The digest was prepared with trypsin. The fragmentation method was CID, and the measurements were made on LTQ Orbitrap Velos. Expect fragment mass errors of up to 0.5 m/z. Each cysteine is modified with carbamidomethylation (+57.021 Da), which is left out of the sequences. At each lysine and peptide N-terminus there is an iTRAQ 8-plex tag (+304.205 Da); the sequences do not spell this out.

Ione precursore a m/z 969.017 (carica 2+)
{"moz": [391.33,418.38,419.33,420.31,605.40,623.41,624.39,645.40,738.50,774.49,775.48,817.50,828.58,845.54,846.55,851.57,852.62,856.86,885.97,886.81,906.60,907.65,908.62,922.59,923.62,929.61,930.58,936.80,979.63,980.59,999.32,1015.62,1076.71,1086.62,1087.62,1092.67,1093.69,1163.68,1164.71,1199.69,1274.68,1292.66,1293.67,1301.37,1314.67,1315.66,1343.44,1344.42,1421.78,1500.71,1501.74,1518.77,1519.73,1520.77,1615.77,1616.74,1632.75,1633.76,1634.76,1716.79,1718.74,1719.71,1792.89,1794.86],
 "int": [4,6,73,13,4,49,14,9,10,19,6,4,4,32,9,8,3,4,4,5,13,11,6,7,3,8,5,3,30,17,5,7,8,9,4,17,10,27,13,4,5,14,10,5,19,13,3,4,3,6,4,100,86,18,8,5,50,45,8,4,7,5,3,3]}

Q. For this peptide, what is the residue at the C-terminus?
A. R, that is, arginine.

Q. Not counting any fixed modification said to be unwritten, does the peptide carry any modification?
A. No.

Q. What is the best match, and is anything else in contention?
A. NPEEAIGALDFTLSR (very strong)

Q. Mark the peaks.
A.
* 391.33 = a_1
* 419.33 = b_1
* 420.31 = b_1 isotope
* 605.40 = y_5-H2O
* 623.41 = y_5
* 624.39 = y_5 isotope
* 645.40 = b_3
* 738.50 = y_6
* 774.49 = b_4
* 775.48 = b_4 isotope
* 817.50 = a_5
* 828.58 = b_5-NH3
* 845.54 = b_5
* 846.55 = b_5 isotope
* 851.57 = y_7
* 852.62 = y_7 isotope
* 922.59 = y_8
* 923.62 = y_8 isotope
* 979.63 = y_9
* 980.59 = y_9 isotope
* 1015.62 = b_7
* 1086.62 = b_8
* 1087.62 = b_8 isotope
* 1092.67 = y_10
* 1093.69 = y_10 isotope
* 1163.68 = y_11
* 1164.71 = y_11 isotope
* 1199.69 = b_9
* 1274.68 = y_12-H2O
* 1292.66 = y_12
* 1293.67 = y_12 isotope
* 1314.67 = b_10
* 1315.66 = b_10 isotope
* 1421.78 = y_13
* 1518.77 = y_14
* 1519.73 = y_14 isotope